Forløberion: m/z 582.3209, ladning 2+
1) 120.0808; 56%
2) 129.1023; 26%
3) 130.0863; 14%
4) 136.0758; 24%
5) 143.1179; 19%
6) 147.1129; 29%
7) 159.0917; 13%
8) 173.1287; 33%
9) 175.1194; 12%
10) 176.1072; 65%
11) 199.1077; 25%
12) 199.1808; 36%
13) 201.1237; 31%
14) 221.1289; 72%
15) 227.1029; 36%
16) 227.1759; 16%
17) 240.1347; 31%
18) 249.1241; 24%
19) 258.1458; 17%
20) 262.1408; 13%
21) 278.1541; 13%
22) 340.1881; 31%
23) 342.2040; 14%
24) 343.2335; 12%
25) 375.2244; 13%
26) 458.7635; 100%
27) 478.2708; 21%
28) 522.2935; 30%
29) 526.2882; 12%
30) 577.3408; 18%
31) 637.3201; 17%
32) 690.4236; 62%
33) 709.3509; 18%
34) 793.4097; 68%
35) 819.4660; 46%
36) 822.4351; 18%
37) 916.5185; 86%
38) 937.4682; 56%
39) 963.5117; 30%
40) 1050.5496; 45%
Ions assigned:
- F immonium, 120.0808
- y1-H2O, 129.1023
- y1-NH3, 130.0863
- y1, 147.1129
- a2, 173.1287
- b2, 201.1237
- b3-H2O, 240.1347
- b3, 258.1458
- y2, 262.1408
- y3, 375.2244
- y4, 522.2935
- y5, 637.3201
- y7, 793.4097
- y9, 963.5117
- y10, 1050.5496
Suggested sequence: LSGIGVDFLDK [very strong]
Chemical formula: C53H86N12O17
Theoretical neutral mass: 1162.6234 Da
Matched intensity: 35%
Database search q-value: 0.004
Order not fixed by the main ion series: G5-V6

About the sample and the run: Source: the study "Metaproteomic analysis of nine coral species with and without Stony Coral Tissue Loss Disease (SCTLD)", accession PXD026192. Coral skeleton with tissue was lysed in 5% SDS by brushing and tip sonication, then reduced (DTT), alkylated (CAA) and trypsin-digested on micro S-traps; label-free bottom-up LC-MS/MS on an Orbitrap Fusion Lumos. Recorded for this sample: organism: Colpophyllia natans; material: coral nubbin (tissue with skeleton). The digesting enzyme was trypsin. Mass spectrometer used: Orbitrap Fusion Lumos.